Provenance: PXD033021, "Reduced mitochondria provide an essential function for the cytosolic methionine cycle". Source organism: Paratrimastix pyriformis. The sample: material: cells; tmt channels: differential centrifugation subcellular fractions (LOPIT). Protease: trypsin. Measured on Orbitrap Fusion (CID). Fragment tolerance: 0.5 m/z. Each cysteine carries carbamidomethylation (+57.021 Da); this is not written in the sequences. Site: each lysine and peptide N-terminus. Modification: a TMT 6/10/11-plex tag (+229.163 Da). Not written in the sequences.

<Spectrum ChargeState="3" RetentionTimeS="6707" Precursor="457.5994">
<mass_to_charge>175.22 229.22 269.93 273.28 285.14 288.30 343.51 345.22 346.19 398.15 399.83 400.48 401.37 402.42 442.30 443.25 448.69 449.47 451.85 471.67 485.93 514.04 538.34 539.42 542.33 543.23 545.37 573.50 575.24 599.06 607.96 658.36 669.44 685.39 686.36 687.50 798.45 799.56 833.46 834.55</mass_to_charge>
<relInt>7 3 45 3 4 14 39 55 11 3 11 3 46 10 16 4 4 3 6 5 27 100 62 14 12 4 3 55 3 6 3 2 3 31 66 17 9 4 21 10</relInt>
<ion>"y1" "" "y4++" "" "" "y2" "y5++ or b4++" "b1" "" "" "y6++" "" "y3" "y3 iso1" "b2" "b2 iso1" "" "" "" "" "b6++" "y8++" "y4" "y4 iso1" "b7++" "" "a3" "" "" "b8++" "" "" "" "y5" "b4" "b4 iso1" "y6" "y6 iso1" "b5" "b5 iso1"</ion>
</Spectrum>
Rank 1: DPMLFHLLR
Match probability: 99%
Mods: only the fixed ones | Monoisotopic mass: 1369.7743 Da | Error: +1.5 ppm | Explained intensity: 85% | Bond coverage: 8 of 8 | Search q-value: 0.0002 | Order taken from the database: none